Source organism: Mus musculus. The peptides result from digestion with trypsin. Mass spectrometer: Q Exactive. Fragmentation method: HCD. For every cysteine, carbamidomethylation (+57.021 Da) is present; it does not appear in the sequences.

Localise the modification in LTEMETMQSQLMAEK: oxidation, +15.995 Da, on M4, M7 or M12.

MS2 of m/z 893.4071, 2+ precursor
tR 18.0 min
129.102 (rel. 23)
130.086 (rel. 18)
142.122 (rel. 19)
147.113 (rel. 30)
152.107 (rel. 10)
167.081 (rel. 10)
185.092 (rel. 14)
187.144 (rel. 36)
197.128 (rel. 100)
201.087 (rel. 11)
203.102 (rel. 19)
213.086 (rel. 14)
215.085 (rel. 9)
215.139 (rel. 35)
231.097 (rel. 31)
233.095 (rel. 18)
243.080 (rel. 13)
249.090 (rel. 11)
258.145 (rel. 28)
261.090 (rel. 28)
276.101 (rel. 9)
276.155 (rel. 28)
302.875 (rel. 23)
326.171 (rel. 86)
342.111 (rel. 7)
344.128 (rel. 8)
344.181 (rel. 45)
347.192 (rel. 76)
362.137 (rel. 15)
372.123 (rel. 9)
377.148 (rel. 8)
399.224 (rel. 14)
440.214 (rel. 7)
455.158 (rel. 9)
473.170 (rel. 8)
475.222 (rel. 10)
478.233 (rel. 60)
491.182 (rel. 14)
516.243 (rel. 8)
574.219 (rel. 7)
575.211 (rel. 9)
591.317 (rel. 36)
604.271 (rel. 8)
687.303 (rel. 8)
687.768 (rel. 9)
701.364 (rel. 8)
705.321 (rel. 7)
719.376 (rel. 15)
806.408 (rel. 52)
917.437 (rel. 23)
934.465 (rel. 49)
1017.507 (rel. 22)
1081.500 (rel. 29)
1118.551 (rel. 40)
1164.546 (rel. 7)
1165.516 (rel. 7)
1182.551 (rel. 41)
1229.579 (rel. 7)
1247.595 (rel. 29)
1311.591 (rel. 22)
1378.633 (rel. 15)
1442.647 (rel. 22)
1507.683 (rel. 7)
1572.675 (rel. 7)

The modification is on M7: LTEMETM(+15.99)QSQLMAEK. Take y9 at 1081.500, y10 at 1182.551 and y11 at 1311.591: this evidence fits M7 and not M4. Placement on M7 fits y4 at 478.233, y7 at 806.408 and y8 at 934.465; placement on M12 does not.

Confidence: 99%
Matched peaks: 129.102: y1-H2O; 130.086: y1-NH3; 147.113: y1; 187.144: a2; 197.128: b2-H2O; 201.087: int. AE; 203.102: int. TE-CO; 213.086: int. TE-H2O; 215.139: b2; 231.097: int. TE; 233.095: int. EM-CO; 243.080: int. EM-H2O; 249.090: int. TM(+15.99); 258.145: y2-H2O; 261.090: int. EM; 276.101: int. M(+15.99)Q; 276.155: y2; 326.171: b3-H2O; 344.128: int. TEM-H2O; 344.181: b3; 347.192: y3; 362.137: int. TEM; 377.148: int. TM(+15.99)Q; 475.222: b4; 478.233: y4; 491.182: int. TEME; 591.317: y5; 604.271: b5; 687.303: b6-H2O; 701.364: y6-H2O; 719.376: y6; 806.408: y7; 917.437: y8-NH3; 934.465: y8; 1017.507: y9-CH4SO; 1081.500: y9; 1118.551: y10-CH4SO; 1164.546: y10-H2O; 1165.516: y10-NH3; 1182.551: y10; 1247.595: y11-CH4SO; 1311.591: y11; 1378.633: y12-CH4SO; 1507.683: y13-CH4SO